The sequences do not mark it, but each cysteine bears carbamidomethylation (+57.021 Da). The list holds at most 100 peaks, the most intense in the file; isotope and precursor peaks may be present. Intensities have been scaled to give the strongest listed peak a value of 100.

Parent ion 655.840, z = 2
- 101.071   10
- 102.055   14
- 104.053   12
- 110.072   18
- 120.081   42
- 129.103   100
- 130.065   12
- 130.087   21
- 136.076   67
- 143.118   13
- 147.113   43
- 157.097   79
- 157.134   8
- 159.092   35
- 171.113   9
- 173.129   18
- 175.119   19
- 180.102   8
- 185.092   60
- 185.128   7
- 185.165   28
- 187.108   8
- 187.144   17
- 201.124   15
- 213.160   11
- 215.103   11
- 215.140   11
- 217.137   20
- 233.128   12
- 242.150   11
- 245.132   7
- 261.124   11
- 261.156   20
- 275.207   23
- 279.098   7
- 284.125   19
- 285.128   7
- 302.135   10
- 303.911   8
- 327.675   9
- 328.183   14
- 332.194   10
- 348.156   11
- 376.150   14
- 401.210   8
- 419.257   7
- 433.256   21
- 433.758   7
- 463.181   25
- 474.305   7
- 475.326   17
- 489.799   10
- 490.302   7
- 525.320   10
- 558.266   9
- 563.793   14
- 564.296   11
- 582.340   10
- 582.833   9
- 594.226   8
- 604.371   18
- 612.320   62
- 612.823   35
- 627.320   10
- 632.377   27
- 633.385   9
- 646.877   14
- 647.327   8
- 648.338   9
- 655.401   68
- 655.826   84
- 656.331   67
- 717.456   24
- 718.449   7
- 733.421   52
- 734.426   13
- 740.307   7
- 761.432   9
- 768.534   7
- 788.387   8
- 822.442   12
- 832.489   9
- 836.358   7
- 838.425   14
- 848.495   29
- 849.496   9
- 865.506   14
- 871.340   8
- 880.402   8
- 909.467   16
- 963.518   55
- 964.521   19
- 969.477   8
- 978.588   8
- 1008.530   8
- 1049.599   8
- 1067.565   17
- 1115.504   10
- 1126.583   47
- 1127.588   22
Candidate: SPYDMLESIKK
Assignment confidence: very strong
Modifications: none
Calculated mass: 1309.6588 Da
Intensity explained: 44%
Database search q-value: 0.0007
Protein match: Annexin A2 (Anxa2, P07356)
Organism: Mus musculus
Measured neutral mass: 1309.665 Da
Order not shown by the fragments: S8-I9
Matched peaks: 147.113 y1+, 275.207 y2+, 475.326 y4+, 604.371 y5+, 717.456 y6+, 848.495 y7+, 963.518 y8+, 1126.583 y9+, 563.793 y9++, 612.320 y10++, 185.092 b2+, 348.156 b3+, 463.181 b4+, 594.226 b5+, 836.358 b7+, 129.103 y1-H2O+, 130.087 y1-NH3+, 157.097 a2+, 647.327 prec-NH3++, 376.150 int. PYD, 102.055 E immonium, 104.053 M immonium, 136.076 Y immonium, 564.296 y9++ isotope, 612.823 y10++ isotope, 849.496 y7+ isotope, 964.521 y8+ isotope, 1127.588 y9+ isotope

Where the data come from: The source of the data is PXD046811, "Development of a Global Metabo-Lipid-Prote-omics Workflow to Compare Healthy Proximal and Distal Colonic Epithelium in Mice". Species of origin: Mus musculus. The enzyme used for digestion was trypsin. The fragmentation method was HCD, and the measurements were made on Q Exactive HF-X.